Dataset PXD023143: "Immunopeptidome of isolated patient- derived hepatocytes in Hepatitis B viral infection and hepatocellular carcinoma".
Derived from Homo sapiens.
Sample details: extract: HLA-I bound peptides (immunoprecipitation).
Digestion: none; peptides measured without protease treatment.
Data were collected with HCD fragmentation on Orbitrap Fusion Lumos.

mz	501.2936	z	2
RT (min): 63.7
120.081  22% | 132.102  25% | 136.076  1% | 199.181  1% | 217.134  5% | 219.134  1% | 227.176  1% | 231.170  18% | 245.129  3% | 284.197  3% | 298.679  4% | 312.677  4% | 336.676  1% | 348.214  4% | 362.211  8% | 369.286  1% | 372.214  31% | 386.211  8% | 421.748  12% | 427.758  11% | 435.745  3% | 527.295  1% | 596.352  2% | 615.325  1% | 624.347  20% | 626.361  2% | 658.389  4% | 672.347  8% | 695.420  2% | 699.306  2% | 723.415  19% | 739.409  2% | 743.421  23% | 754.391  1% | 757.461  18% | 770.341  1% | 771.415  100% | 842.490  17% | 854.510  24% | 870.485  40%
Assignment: FPVRDGVVL
Estimated probability: 99%
Calculated monoisotopic mass: 1000.5706 Da; Share of listed intensity explained: 77%; Bonds covered: 7 of 8; Order not fixed by the main ion series: R4-D5
Fragment matches:
120.081  22% = immonium F | 132.102  25% = y1 | 136.076  1% = unassigned | 199.181  1% = unassigned | 217.134  5% = a2 | 219.134  1% = unassigned | 227.176  1% = unassigned | 231.170  18% = y2 | 245.129  3% = b2 | 284.197  3% = unassigned | 298.679  4% = unassigned | 312.677  4% = unassigned | 336.676  1% = b6++ | 348.214  4% = unassigned | 362.211  8% = unassigned | 369.286  1% = unassigned | 372.214  31% = unassigned | 386.211  8% = b7++ | 421.748  12% = unassigned | 427.758  11% = y8++ | 435.745  3% = b8++ | 527.295  1% = unassigned | 596.352  2% = unassigned | 615.325  1% = b5 | 624.347  20% = int PVRDGV | 626.361  2% = unassigned | 658.389  4% = y6 | 672.347  8% = b6 | 695.420  2% = unassigned | 699.306  2% = unassigned | 723.415  19% = unassigned | 739.409  2% = unassigned | 743.421  23% = a7 | 754.391  1% = b7-NH3 | 757.461  18% = y7 | 770.341  1% = unassigned | 771.415  100% = b7 | 842.490  17% = a8 | 854.510  24% = y8 | 870.485  40% = b8